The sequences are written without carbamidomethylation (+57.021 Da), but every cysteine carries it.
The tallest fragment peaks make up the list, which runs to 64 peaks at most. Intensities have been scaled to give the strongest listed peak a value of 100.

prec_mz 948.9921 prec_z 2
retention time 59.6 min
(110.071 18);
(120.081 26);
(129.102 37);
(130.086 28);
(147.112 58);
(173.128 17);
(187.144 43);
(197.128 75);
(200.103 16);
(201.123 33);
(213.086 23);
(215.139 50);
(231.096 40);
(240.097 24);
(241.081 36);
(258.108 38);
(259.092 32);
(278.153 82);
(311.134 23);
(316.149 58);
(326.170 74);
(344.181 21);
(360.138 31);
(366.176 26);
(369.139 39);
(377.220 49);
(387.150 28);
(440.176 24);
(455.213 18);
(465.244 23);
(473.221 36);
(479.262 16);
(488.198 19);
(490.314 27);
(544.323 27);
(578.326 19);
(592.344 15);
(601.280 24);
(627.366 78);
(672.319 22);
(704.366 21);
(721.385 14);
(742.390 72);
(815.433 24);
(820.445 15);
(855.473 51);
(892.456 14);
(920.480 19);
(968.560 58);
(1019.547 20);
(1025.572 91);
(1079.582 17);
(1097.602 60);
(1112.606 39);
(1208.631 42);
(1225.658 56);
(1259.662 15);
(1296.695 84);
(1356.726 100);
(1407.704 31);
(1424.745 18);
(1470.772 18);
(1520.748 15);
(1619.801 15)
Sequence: LTEEQAQELIDHLVMK
Certainty: 0.99
Modified residues: none | Theoretical neutral mass: 1895.9663 Da | Error: +1.8 ppm | Intensity explained: 71% | Bonds covered: 14 of 15 | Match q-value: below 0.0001 | Measured neutral mass: 1895.970 Da | Stretches of unproven order: H12-L13
Ion assignments:
mz,ion
110.071,immonium H
129.102,y1-H2O+
130.086,y1-NH3+
147.112,y1+
187.144,a2+
197.128,b2-H2O+
200.103,internal-QA
213.086,internal-TE-H2O
215.139,b2+
231.096,internal-TE
240.097,internal-EQ-H2O
241.081,internal-EE-H2O
258.108,internal-EQ
259.092,internal-EE
278.153,y2+
326.170,b3-H2O+
344.181,b3+
360.138,internal-TEE
366.176,internal-IDH
369.139,internal-EEQ-H2O
377.220,y3+
387.150,internal-EEQ
455.213,b4-H2O+
465.244,internal-DHLV
473.221,b4+
479.262,internal-LIDH
488.198,internal-TEEQ
601.280,b5+
627.366,y5+
672.319,b6+
704.366,y12-NH3++
742.390,y6+
855.473,y7+
892.456,y15++
968.560,y8+
1079.582,y9-H2O+
1097.602,y9+
1208.631,y10-NH3+
1225.658,y10+
1296.695,y11+
1424.745,y12+
1520.748,b13+

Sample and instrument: Proteolysis: trypsin. Spectra were acquired by HCD fragmentation; the instrument was Q Exactive.